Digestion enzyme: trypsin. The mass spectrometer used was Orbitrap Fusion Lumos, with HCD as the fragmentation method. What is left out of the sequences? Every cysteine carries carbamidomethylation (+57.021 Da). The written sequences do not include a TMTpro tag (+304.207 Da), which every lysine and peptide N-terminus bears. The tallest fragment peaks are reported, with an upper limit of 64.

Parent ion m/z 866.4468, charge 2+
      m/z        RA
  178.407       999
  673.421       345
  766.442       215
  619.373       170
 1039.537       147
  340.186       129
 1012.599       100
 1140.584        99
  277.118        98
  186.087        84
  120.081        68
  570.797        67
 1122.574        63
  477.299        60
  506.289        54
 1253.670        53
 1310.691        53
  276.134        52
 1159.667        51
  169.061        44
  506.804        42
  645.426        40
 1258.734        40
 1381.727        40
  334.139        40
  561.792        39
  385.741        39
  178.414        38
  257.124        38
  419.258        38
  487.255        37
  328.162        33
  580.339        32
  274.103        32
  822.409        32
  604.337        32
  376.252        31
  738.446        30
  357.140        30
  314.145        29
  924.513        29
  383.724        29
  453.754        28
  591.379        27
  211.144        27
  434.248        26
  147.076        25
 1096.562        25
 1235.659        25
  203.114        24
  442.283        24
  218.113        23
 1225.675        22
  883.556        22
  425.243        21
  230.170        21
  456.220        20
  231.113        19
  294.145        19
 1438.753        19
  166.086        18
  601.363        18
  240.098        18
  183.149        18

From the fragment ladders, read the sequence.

The precursor at m/z 866.4468, charge 2+, has a neutral mass of 1730.879 Da.

b series, read from the N-terminus, starting from a proton (1.007):
b1 419.258: +418.251 = N with the terminal +304.21
b2 506.289: +87.031 = S
b3 619.373: +113.084 = L/I
b4 766.442: +147.069 = F
b6 924.513: +158.071 = a gap (could be A + S, or G + T, in either order)
b7 1039.537: +115.024 = D
b8 1140.584: +101.047 = T
b9 1253.670: +113.086 = L/I
b10 1310.691: +57.021 = G
b11 1381.727: +71.036 = A
b12 1438.753: +57.026 = G
Last b ion to MH+ minus water: 275.12 = a gap (could be F + Q, in either order)

From these steps alone: NSLF(158.071 Da)DTLGAG(275.12 Da). Each L may be isoleucine.

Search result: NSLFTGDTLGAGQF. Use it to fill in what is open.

158.071 = TG (calculated 158.069)
275.12 = QF (calculated 275.127)
Peptide mass: 1730.880 Da (calculated).

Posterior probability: 99%
Matched peaks: 166.086 y1; 294.145 y2; 419.258 b1; 506.289 b2; 619.373 b3; 766.442 b4; 924.513 b6; 1039.537 b7; 1140.584 b8; 1253.670 b9; 1310.691 b10; 1381.727 b11; 1438.753 b12; 276.134 y2-H2O; 277.118 y2-NH3; 334.139 y3-NH3; 601.363 b3-H2O; 1122.574 b8-H2O; 1235.659 b9-H2O; 591.379 a3; 738.446 a4; 1225.675 a9; 186.087 internal-GAG; 257.124 internal-AGQ; 274.103 internal-TGD; 314.145 internal-GAGQ; 120.081 F immonium